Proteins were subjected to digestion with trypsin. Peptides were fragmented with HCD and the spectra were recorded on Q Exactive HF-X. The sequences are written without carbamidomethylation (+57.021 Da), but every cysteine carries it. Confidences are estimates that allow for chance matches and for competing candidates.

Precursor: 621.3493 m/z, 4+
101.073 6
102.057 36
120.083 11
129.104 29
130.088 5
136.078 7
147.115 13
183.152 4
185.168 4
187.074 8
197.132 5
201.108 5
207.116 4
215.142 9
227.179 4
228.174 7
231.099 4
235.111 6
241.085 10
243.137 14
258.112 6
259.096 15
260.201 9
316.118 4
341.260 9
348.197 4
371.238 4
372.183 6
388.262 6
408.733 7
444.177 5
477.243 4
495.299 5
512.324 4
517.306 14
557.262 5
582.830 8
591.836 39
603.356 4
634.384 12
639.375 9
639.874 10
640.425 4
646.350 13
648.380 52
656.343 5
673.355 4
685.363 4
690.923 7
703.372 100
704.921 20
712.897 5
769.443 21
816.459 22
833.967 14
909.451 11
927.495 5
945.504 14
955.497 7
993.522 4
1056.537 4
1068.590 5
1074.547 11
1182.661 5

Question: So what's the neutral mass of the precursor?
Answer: A neutral mass of 2481.368 Da follows from (m/z − 1.00728) × 4.

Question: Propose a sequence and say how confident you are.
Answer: KVIGNKPASGTEILEELGEEQLK - 0.99

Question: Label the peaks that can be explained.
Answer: 101.073 -> immonium Q, 102.057 -> immonium E, 129.104 -> y_1-H2O+, 130.088 -> y_1-NH3+, 147.115 -> y_1+, 187.074 -> internal-GE, 215.142 -> internal-EI-CO, 227.179 -> internal-IL, 228.174 -> b_2+, 231.099 -> internal-TE, 241.085 -> internal-EE-H2O, 243.137 -> internal-EI, 258.112 -> internal-EQ, 259.096 -> internal-EE, 260.201 -> y_2+, 316.118 -> internal-GEE, 341.260 -> b_3+, 371.238 -> y_3-NH3+, 372.183 -> internal-LEE, 388.262 -> y_3+, 408.733 -> y_7++, 444.177 -> internal-GEEQ, 495.299 -> b_5-NH3+, 512.324 -> b_5+, 517.306 -> y_4+, 582.830 -> b_12-H2O++, 591.836 -> b_12++, 639.375 -> b_13-H2O++, 639.874 -> b_13-H2O++ M+1, 640.425 -> b_6+, 646.350 -> y_5+, 648.380 -> b_13++, 685.363 -> y_6-H2O+, 703.372 -> y_6+, 704.921 -> b_14++, 769.443 -> b_15++, 816.459 -> y_7+, 833.967 -> b_16++, 927.495 -> y_8-H2O+, 945.504 -> y_8+, 1056.537 -> y_9-H2O+, 1074.547 -> y_9+, 1182.661 -> b_12+